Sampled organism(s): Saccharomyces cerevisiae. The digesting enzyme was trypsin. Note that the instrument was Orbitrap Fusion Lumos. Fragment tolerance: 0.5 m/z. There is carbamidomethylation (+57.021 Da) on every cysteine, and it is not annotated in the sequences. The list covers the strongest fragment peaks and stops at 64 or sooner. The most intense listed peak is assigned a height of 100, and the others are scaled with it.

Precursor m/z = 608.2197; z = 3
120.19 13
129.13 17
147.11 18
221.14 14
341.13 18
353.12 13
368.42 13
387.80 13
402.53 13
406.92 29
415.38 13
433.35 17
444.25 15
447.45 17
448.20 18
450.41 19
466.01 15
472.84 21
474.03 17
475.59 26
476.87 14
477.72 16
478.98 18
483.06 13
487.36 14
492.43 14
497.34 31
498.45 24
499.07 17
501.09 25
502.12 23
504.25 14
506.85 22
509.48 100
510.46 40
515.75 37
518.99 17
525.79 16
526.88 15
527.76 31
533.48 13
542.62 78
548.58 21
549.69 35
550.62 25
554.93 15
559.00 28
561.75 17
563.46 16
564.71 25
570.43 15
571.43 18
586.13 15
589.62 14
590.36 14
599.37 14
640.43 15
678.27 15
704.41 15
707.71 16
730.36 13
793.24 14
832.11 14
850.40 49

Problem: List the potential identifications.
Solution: NGKDS[Phospho]DEFGDDDDGEK, confident, 99%

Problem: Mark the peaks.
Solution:
immonium F 120.19
y1-H2O 129.13
y1 147.11
y4 448.20
b8++ 487.36
b9++ 515.75
y6 678.27
y7 793.24
y8 850.40

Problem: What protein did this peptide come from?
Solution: Ribosomal RNA-processing protein 12 (RRP12, Q12754), residues 1182 to 1197.

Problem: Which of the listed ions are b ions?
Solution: b8 and b9.

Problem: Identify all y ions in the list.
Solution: y1, y4, y6, y7 and y8.